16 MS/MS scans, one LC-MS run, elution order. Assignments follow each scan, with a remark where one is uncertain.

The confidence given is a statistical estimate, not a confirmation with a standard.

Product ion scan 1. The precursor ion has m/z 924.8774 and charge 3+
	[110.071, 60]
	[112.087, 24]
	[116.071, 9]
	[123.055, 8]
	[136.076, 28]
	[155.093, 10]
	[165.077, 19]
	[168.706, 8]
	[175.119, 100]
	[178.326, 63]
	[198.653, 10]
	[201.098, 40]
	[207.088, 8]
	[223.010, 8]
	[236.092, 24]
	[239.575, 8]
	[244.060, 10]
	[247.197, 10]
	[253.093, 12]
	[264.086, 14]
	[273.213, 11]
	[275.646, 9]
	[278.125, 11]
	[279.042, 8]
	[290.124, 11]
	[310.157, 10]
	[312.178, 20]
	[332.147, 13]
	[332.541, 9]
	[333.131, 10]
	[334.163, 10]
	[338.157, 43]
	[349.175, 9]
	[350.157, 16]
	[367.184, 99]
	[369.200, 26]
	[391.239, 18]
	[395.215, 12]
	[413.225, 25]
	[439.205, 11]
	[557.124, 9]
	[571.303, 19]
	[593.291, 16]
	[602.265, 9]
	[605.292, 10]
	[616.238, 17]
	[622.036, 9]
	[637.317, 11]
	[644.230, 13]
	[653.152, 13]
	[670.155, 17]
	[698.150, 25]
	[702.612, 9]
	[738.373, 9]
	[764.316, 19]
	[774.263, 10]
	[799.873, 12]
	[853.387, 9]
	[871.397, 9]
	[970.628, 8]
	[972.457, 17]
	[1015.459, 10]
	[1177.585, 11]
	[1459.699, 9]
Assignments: no assignments
Leading candidate: no confident match

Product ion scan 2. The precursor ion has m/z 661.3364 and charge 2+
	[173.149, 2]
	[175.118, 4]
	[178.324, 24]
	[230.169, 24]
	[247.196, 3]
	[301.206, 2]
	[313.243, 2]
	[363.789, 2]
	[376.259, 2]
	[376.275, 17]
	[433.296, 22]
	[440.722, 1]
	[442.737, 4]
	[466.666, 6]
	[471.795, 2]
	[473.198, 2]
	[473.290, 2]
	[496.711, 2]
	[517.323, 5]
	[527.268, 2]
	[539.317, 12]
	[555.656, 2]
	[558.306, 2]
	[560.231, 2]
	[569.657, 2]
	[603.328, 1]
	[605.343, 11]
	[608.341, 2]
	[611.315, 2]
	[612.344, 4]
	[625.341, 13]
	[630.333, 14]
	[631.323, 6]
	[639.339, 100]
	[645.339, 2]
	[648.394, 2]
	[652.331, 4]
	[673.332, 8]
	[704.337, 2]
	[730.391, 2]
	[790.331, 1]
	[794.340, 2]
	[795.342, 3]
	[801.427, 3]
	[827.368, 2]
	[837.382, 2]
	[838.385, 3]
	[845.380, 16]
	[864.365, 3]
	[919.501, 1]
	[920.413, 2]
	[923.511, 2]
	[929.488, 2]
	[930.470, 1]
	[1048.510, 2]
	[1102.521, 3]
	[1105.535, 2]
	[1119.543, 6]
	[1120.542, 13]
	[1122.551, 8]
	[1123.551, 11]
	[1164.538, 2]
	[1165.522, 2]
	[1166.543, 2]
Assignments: no assignments
Leading candidate: no confident match

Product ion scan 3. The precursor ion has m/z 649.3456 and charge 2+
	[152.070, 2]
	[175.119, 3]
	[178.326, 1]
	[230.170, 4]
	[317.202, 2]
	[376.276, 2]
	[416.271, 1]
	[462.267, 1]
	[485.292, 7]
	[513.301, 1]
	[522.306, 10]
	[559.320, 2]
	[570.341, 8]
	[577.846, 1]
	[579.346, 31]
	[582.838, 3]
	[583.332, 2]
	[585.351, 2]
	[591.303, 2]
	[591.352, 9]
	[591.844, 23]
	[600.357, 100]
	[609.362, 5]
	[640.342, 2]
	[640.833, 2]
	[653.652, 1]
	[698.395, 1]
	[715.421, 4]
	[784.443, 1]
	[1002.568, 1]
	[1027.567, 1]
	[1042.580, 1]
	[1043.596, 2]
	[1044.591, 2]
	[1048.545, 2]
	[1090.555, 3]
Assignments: 175.119 y1 +R, 462.267 y4 +SLS, 715.421 y6 +PR, 317.202 b1 +(+229.16)-S, 416.271 b2 +V, 698.395 y6-NH3, 784.443 y7-H3PO4, 485.292 b3-H3PO4, 513.301 b8-H3PO4^2+, 600.357 p-H3PO4^2+, 640.342 p-H2O^2+, 640.833 p-NH3^2+, 230.170 tag ion
Leading candidate: (+229.16)-SVS(+79.97)PRSLSR
Certainty: toss-up, 40%
Also possible: none of these (toss-up, 60%)

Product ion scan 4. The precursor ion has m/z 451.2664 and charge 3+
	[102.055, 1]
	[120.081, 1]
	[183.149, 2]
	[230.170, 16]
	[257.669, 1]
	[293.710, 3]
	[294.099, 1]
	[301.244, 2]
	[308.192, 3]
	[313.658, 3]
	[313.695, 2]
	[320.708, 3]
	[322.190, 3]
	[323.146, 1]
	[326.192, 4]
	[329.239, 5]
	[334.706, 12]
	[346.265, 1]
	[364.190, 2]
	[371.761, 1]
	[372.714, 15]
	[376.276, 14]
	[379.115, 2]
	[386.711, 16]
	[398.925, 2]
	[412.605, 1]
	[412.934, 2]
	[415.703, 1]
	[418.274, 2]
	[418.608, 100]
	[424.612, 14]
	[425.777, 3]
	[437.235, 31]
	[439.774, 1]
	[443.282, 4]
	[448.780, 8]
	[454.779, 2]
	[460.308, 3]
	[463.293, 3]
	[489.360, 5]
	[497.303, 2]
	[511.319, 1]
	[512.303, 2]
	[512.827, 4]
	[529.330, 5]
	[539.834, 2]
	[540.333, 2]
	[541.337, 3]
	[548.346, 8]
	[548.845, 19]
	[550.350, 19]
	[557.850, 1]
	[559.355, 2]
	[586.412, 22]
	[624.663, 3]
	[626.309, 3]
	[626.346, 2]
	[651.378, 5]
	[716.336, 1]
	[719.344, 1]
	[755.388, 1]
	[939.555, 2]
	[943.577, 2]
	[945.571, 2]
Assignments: 376.276 y1 +K(+229.16), 489.360 y2 +I, 586.412 y3 +P, 293.710 y3^2+, 371.761 y4^2+ +R, 329.239 b1 +(+229.16)-V, 443.282 b2 +N, 463.293 y6-H3PO4^2+, 512.303 b3-H3PO4, 334.706 b4-H3PO4^2+, 439.774 b6-H3PO4^2+, 301.244 a1, 418.608 p-H3PO4^3+, 230.170 tag ion
Leading candidate: (+229.16)-VNS(+79.97)RPIK(+229.16)
Certainty: very likely, 90%
Mass error: -1.2 ppm

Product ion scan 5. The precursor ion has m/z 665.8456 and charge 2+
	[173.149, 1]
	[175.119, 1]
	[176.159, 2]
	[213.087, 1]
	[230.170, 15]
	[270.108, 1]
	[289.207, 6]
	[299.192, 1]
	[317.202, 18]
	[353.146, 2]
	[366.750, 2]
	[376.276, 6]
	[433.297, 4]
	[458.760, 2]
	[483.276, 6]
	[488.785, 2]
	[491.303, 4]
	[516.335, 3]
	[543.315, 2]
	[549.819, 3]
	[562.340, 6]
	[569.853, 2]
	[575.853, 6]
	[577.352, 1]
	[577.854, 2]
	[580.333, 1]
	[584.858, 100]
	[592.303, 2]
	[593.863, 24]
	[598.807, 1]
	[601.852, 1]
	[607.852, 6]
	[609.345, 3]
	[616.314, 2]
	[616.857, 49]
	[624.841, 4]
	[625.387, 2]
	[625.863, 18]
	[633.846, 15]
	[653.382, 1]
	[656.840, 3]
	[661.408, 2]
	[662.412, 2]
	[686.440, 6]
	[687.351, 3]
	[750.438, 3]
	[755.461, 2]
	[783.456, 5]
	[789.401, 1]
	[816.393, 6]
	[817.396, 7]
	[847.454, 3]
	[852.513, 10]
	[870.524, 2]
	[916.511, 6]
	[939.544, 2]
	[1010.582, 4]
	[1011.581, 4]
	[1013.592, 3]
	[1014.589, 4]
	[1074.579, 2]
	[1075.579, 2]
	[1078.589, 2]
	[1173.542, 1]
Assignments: 376.276 y1 +K(+229.16), 433.297 y2 +G, 580.333 y3 +M(+15.99), 750.438 y5 +GL, 317.202 b1 +(+229.16)-S, 516.335 y3-CH4SO, 686.440 y5-CH4SO, 916.511 y7-H3PO4, 458.760 y7-H3PO4^2+, 483.276 b3-H3PO4, 653.382 b5-H3PO4, 289.207 a1, 616.857 p-H3PO4^2+, 633.846 p-CH4SO^2+, 656.840 p-H2O^2+, 230.170 tag ion
Leading candidate: (+229.16)-SPS(+79.97)GLM(+15.99)GK(+229.16)
Certainty: very likely, 85%
Also possible: none of these (long shot, 15%)
Mass error: -0.2 ppm

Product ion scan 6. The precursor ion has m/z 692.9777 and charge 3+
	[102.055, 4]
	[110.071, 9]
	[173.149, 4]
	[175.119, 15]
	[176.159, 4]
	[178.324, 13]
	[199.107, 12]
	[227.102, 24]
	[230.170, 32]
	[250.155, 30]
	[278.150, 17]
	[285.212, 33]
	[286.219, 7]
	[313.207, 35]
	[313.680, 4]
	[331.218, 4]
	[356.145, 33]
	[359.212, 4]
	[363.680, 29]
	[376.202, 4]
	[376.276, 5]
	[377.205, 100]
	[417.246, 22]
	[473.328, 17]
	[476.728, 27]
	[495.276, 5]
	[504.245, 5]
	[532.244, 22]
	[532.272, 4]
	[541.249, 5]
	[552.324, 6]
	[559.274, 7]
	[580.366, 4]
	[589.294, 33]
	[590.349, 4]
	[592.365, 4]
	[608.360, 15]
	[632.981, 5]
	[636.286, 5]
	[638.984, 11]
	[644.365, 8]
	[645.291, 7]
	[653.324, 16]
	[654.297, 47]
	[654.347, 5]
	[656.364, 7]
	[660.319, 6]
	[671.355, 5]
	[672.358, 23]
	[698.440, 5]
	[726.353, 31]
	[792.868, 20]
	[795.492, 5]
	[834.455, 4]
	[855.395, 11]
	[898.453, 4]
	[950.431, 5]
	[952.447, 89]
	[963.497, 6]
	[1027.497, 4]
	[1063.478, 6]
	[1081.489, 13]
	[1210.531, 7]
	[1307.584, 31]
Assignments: no assignments
Leading candidate: none found

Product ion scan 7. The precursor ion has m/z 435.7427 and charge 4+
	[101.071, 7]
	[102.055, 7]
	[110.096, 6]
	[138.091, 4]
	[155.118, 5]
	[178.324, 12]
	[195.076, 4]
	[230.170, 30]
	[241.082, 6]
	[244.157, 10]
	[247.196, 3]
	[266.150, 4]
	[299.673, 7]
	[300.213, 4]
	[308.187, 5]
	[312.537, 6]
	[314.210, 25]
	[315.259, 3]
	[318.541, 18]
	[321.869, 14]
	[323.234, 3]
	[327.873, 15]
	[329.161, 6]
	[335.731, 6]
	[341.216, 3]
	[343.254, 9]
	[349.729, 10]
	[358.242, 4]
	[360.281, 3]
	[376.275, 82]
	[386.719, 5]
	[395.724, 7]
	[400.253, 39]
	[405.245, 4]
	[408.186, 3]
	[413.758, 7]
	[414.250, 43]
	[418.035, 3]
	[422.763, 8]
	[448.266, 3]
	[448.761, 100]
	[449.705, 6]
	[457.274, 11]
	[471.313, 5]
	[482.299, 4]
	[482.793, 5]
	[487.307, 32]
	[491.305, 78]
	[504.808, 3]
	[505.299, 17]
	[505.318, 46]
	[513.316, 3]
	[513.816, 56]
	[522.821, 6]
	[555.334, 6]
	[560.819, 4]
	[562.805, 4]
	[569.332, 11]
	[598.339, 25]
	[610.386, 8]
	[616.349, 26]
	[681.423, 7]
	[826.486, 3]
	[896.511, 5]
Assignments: no assignments
Leading candidate: none found

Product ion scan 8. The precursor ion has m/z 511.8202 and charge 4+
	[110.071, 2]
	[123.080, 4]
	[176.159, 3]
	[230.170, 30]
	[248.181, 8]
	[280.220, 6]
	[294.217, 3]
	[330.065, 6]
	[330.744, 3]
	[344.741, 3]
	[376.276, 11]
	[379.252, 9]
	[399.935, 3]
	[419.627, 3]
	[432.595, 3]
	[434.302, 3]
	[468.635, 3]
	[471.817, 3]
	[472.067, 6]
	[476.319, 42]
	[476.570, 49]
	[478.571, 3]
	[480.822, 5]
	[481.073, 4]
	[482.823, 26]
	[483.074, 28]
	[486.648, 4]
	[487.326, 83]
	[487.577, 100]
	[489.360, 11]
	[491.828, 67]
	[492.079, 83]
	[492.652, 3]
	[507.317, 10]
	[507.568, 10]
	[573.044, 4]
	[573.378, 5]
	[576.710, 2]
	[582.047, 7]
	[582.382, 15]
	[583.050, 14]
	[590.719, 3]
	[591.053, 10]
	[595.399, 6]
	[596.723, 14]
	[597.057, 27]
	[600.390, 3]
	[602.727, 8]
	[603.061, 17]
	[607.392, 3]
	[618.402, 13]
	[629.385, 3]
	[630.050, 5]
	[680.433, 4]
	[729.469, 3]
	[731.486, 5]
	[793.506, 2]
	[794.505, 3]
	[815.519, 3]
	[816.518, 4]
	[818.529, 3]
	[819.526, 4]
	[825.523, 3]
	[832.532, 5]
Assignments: 376.276 y1 +K(+229.16), 489.360 y2 +L, 618.402 y3 +E, 731.486 y4 +I, 832.532 y5 +T, 595.399 y6^2+ +K(+229.16), 294.217 b1^2+ +(+229.16)-K(+229.16), 344.741 b2^2+ +T, 600.390 y3-H2O, 680.433 y8-H3PO4^2+, 379.252 b3-H3PO4^2+, 729.469 b7-H3PO4^2+, 487.326 p-H3PO4^4+, 507.317 p-H2O^4+, 507.568 p-NH3^4+, 230.170 tag ion, 487.577 p-H3PO4^4+ iso1
Leading candidate: (+229.16)-K(+229.16)TS(+79.97)K(+229.16)TIELK(+229.16)
Certainty: very likely, 90%
Also possible: (+229.16)-K(+229.16)T(+79.97)SK(+229.16)TIELK(+229.16) (long shot, 5%)
The site of the modification is ambiguous.
Mass error: +0.0 ppm

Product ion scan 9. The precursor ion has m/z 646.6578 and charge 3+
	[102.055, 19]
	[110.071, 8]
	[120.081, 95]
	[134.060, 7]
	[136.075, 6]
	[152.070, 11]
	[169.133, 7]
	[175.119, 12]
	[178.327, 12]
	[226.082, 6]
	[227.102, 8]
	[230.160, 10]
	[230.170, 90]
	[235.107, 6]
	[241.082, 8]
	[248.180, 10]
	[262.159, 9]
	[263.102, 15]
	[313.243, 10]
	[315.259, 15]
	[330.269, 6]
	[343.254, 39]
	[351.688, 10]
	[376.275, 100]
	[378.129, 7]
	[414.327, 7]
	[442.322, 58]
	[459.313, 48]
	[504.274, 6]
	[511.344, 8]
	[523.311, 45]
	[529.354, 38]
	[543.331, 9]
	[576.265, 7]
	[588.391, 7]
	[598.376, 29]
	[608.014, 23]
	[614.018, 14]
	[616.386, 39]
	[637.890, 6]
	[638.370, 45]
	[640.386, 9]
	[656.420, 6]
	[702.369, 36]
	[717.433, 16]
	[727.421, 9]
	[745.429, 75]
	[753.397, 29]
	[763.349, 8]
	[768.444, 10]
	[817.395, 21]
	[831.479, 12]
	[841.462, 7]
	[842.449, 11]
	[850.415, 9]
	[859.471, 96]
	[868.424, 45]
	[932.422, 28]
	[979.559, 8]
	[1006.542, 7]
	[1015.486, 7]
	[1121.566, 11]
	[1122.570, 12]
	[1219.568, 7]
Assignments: no assignments
Leading candidate: unidentified

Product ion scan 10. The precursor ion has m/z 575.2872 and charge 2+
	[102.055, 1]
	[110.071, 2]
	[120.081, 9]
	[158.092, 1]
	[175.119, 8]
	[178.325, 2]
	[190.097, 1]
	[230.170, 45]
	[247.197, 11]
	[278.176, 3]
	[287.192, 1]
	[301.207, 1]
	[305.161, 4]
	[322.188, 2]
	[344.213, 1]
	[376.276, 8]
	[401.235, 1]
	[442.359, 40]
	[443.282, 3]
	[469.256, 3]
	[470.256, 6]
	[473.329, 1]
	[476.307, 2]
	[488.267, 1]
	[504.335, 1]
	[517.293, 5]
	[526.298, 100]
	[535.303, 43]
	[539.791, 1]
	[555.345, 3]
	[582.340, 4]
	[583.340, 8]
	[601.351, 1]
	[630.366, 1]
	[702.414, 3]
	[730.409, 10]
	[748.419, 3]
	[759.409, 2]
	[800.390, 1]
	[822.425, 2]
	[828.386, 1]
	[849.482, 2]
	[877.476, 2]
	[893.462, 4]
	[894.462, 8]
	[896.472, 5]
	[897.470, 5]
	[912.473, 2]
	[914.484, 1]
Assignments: 175.119 y1 +R, 322.188 y2 +F, 469.256 y3 +F, 582.340 y4 +L, 287.192 b1 +(+229.16)-G, 401.235 b2 +N, 828.386 b5 +S(+79.97)LF, 158.092 y1-NH3, 305.161 y2-NH3, 470.256 b3-H3PO4, 583.340 b4-H3PO4, 730.409 b5-H3PO4, 877.476 b6-H3PO4, 800.390 a5, 526.298 p-H3PO4^2+, 120.081 imm F, 230.170 tag ion
Leading candidate: (+229.16)-GNS(+79.97)LFFR
Certainty: very likely, 95%
Mass error: +1.4 ppm

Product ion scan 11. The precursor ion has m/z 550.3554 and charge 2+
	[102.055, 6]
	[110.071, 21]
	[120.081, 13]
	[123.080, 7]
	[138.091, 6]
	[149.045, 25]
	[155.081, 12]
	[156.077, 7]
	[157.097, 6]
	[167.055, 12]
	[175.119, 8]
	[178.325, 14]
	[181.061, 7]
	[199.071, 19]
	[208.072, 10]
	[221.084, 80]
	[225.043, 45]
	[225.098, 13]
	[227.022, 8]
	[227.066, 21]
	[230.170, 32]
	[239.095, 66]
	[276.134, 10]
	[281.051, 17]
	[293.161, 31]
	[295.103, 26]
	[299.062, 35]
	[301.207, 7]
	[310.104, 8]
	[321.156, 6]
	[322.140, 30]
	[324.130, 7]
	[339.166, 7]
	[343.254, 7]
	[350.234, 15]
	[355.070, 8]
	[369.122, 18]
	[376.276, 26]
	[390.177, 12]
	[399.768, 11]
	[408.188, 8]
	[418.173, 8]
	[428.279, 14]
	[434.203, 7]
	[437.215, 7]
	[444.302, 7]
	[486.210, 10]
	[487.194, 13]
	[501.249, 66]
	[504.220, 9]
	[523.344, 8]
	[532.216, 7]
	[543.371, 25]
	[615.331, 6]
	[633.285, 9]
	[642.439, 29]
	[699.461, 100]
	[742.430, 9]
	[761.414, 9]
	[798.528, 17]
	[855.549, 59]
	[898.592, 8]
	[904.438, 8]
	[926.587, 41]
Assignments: no assignments
Leading candidate: unidentified

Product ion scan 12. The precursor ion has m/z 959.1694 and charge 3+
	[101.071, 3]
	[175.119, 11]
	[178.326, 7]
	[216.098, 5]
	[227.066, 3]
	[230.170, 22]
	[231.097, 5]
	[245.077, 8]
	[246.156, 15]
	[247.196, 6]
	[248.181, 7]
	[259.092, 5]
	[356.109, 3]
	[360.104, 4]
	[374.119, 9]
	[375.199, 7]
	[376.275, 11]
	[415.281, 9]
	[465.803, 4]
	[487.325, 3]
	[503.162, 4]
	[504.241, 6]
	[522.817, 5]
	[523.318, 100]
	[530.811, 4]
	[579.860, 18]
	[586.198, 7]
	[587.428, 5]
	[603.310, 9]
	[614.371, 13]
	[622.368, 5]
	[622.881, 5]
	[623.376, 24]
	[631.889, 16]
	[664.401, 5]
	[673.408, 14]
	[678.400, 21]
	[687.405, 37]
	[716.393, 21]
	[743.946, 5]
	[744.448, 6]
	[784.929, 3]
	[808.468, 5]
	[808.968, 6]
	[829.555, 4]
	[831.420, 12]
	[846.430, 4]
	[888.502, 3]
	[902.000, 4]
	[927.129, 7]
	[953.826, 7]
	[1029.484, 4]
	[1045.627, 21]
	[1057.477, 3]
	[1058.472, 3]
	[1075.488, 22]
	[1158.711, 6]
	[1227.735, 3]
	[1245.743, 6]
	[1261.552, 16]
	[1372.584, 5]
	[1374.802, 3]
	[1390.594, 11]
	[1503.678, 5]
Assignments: no assignments
Leading candidate: unknown

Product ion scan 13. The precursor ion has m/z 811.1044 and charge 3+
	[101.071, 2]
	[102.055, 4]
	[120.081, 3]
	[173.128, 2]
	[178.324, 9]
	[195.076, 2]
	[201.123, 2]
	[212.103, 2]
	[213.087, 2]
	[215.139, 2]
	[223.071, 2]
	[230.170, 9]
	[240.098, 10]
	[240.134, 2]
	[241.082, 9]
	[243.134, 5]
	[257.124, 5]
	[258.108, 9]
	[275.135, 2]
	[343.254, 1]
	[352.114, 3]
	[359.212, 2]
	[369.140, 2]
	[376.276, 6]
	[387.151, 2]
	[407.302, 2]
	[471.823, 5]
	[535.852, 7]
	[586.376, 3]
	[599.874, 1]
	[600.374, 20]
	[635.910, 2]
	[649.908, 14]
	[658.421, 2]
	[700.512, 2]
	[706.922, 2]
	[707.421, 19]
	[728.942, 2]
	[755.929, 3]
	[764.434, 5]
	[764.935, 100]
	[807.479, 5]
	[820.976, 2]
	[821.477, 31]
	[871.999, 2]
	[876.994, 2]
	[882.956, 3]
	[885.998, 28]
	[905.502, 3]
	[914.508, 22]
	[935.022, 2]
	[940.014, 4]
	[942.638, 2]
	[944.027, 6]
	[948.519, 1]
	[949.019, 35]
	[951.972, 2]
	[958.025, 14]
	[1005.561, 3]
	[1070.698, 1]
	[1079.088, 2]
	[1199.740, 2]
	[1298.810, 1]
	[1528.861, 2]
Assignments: 376.276 y1 +K(+229.16), 343.254 b1 +(+229.16)-L, 700.512 b2 +K(+229.16), 407.302 b3^2+ +I, 942.638 b4 +E, 471.823 b4^2+, 102.055 imm E, 230.170 tag ion
Leading candidate: (+229.16)-LK(+229.16)IET(+79.97)PY(+79.97)NPLGPNK(+229.16)
Certainty: long shot, 30%
Also possible: none of these (likely, 70%)

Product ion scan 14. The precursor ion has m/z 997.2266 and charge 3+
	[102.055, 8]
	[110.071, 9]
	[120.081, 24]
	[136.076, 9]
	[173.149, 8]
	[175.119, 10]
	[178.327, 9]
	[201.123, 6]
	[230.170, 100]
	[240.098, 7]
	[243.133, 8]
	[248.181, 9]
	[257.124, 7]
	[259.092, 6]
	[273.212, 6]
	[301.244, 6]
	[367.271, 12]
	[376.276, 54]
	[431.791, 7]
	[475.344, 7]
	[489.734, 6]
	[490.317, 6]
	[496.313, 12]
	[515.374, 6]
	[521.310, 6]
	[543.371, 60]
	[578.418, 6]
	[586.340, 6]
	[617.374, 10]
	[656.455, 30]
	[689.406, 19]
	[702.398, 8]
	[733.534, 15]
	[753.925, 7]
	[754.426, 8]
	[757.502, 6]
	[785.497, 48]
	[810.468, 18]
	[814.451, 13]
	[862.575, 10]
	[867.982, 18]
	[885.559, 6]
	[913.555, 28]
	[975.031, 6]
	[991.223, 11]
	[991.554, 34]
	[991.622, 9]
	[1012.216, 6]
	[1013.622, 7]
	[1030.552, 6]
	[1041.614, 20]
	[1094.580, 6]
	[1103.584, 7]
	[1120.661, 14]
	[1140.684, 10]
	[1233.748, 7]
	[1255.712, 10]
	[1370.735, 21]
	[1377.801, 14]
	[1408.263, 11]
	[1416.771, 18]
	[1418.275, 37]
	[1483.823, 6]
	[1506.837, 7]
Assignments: 376.276 y1 +K(+229.16), 733.534 y2 +K(+229.16), 367.271 y2^2+, 862.575 y3 +E, 431.791 y3^2+, 991.622 y4 +E, 496.313 y4^2+, 1377.801 y8, 689.406 y8^2+, 1506.837 y9 +E, 753.925 y9^2+, 1483.823 b9, 991.223 p-H2O^3+, 991.554 p-NH3^3+, 102.055 imm E, 110.071 imm H, 230.170 tag ion, 754.426 y9^2+ iso1
Leading candidate: (+229.16)-MAVEDHLK(+229.16)TEGELSEEK(+229.16)K(+229.16)
Certainty: likely, 65%
Also possible: none of these (long shot, 35%)

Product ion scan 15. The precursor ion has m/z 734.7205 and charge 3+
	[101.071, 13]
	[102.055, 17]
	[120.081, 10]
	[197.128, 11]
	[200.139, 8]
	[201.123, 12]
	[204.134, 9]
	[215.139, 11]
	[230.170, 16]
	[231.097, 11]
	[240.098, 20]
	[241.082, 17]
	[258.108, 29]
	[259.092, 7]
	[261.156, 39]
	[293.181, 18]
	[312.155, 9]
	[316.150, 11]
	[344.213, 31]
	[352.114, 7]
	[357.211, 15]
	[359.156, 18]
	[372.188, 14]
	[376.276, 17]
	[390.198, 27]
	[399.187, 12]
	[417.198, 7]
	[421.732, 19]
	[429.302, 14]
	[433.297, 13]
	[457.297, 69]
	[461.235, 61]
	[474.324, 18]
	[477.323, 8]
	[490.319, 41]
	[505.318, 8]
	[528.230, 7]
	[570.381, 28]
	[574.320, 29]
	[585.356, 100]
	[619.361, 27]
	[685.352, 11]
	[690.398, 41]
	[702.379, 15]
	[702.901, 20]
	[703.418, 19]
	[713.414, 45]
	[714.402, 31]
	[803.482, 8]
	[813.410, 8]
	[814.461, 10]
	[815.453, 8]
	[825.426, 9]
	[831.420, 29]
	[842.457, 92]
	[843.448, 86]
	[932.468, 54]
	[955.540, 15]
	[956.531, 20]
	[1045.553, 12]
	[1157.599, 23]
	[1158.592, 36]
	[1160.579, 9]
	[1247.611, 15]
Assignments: no assignments
Leading candidate: unassigned

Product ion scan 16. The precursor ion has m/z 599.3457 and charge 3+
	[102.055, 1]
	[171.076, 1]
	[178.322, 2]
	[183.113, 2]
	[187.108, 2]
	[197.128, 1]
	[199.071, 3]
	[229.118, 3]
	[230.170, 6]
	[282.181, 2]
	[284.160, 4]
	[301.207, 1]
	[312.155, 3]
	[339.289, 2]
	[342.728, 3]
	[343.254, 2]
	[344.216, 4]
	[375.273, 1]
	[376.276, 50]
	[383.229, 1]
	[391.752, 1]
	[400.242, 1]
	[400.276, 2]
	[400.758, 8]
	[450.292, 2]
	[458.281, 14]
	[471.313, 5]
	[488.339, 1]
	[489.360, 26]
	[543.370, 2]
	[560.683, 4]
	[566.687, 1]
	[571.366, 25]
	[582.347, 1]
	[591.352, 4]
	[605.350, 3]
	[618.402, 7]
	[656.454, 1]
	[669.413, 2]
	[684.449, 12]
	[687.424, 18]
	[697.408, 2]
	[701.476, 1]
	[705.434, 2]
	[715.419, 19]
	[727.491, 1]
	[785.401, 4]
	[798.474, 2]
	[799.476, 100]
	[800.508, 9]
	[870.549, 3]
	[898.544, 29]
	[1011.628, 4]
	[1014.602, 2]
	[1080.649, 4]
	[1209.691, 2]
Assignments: 376.276 y1 +K(+229.16), 489.360 y2 +I, 618.402 y3 +E, 785.401 y4 +S(+79.97), 343.254 b1 +(+229.16)-L, 458.281 b2 +D, 571.366 b3 +I, 684.449 b4 +L, 799.476 b5 +D, 898.544 b6 +V, 1011.628 b7 +L, 687.424 y4-H3PO4, 344.216 y4-H3PO4^2+, 800.508 y5-H3PO4, 400.758 y5-H3PO4^2+, 450.292 y6-H3PO4^2+, 1014.602 y7-H3PO4, 1080.649 b8-H3PO4, 1209.691 b9-H3PO4, 543.370 a3, 656.454 a4, 870.549 a6, 566.687 p-H3PO4^3+, 229.118 int. DI, 102.055 imm E, 230.170 tag ion
Leading candidate: (+229.16)-LDILDVLS(+79.97)EIK(+229.16)
Certainty: near certain, 99%
Mass error: +0.2 ppm

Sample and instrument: The sample was obtained from Mus musculus. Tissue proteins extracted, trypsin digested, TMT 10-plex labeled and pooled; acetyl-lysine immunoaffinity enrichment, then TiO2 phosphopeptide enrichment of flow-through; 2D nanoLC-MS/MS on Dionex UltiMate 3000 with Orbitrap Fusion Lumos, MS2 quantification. Sample details: strain: C57BL/6J; material: quadriceps muscle; extract: TiO2 phosphopeptide enrichment (acetyl-lysine flow-through); sex: male; mixed groups: young, aged, aged + Corylin, pooled reference. Digestion: trypsin. The instrument in this experiment was Orbitrap Fusion Lumos.